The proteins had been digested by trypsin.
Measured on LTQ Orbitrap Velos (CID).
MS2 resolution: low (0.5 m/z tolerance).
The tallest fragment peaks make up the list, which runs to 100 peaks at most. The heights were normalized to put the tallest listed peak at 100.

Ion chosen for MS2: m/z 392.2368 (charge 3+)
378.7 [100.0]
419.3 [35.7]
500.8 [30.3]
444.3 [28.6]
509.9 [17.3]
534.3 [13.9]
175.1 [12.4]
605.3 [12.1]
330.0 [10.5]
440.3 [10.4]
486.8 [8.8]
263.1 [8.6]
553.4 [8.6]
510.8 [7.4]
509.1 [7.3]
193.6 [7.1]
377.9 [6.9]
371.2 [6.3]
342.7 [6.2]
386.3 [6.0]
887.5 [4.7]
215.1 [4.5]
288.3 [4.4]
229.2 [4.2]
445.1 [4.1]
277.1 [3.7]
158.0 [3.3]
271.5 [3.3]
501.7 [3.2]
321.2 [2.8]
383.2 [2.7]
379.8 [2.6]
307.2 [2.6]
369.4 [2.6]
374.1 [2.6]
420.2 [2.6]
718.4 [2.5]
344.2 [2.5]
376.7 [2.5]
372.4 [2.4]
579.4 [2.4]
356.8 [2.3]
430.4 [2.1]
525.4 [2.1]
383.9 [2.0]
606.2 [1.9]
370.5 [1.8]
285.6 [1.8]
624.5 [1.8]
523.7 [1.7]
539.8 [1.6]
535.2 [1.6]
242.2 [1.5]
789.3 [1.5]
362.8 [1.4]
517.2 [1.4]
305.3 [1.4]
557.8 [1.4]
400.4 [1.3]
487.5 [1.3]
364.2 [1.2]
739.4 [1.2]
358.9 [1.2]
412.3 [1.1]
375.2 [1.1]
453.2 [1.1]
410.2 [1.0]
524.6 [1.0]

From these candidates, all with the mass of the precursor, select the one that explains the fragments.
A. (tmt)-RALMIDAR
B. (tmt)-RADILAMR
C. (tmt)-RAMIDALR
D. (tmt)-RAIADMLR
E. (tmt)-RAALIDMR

D fits best. Matched b and y fragment ions: 9 for A, 8 for B, 11 for C, 16 for D and 10 for E.

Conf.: secure
Fragment annotation:
m/z 175.1: y1
m/z 288.3: y2
m/z 419.3: y3
m/z 534.3: y4
m/z 605.3: y5
m/z 718.4: y6
m/z 386.3: b1
m/z 193.6: b1^2
m/z 229.2: b2^2
m/z 321.2: b4^2
m/z 378.7: b5^2
m/z 887.5: b6
m/z 444.3: b6^2
m/z 500.8: b7^2
m/z 440.3: b2-17
m/z 553.4: b3-17
m/z 420.2: y3+i
m/z 535.2: y4+i
m/z 606.2: y5+i